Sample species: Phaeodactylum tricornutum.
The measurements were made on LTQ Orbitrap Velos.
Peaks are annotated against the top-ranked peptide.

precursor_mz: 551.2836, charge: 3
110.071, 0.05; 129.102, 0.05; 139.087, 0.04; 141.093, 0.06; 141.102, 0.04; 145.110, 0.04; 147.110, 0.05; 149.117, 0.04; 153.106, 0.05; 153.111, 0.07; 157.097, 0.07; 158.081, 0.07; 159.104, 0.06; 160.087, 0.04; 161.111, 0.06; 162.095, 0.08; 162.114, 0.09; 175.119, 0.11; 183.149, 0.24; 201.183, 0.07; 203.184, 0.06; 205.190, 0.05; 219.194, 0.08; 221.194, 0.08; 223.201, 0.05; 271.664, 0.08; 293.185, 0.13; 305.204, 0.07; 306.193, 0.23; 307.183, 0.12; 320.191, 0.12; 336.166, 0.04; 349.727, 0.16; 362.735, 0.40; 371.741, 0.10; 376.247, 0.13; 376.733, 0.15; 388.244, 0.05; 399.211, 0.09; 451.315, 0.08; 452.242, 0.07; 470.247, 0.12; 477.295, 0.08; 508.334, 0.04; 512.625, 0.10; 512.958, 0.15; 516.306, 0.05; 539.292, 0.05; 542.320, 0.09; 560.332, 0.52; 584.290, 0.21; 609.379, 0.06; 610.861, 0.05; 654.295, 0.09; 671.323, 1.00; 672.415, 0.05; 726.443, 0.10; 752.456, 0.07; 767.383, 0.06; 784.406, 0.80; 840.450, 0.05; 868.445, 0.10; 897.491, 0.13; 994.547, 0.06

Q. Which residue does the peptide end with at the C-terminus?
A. Arginine (R).

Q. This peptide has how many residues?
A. Peptide length = 12 residues.

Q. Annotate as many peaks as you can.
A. [(175.119, "y1 +R"), (399.211, "y3 +SH"), (470.247, "y4 +A"), (584.290, "y5 +N"), (671.323, "y6 +S"), (336.166, "y6^2+"), (784.406, "y7 +I"), (897.491, "y8 +I"), (994.547, "y9 +P"), (376.247, "b1 +[iTRAQ8plex]-A"), (477.295, "b2 +T"), (868.445, "b5 +T[Phospho]PI"), (452.242, "y4-H2O"), (654.295, "y6-NH3"), (767.383, "y7-NH3"), (539.292, "y10-H3PO4^2+"), (560.332, "b3-H3PO4"), (840.450, "a5"), (110.071, "immonium H")]

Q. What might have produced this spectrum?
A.
1. [iTRAQ8plex]-ATT[Phospho]PIISNASHR [very strong]

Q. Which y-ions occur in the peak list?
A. y1, y3, y4, y5, y6, y7, y8 and y9.

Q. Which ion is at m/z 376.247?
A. Peak at m/z 376.247, assigned b1: the first residue (A), charge 1+.

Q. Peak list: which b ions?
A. b1, b2 and b5.

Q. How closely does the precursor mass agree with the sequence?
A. By calculation the m/z is 551.2872, which means an error of -6.5 ppm.